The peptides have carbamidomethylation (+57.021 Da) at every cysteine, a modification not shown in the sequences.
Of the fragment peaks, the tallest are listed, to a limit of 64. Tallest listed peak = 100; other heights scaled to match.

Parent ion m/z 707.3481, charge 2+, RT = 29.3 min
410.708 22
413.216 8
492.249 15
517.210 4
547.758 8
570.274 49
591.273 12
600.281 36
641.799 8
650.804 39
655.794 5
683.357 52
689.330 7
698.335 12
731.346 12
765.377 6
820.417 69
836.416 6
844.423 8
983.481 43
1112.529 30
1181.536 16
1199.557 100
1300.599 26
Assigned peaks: y4 = 570.274 | y5 = 683.357 | y6 = 820.417 | y6(2+) = 410.708 | y7 = 983.481 | y7(2+) = 492.249 | y8 = 1112.529 | y9 = 1199.557 | y9(2+) = 600.281 | y10 = 1300.599 | y10(2+) = 650.804 | b6 = 731.346 | b7 = 844.423 | y8-18(2+) = 547.758 | y9-18 = 1181.536 | y9-18(2+) = 591.273 | y10-18(2+) = 641.799 | precursor-18(2+) = 698.335 | SEYH internal = 517.210
Best hit: LTSEYHIYMTR (0.99)
Mods: none | Molecular formula: C63H96N16O19S | Calculated mass: 1412.6758 Da | Precursor error: +4.1 ppm | Backbone bonds with an ion: 7 of 10 | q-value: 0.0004

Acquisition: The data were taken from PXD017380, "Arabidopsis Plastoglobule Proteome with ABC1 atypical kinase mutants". This one is from Arabidopsis thaliana. enzyme=trypsin. For these measurements the instrument was Q Exactive.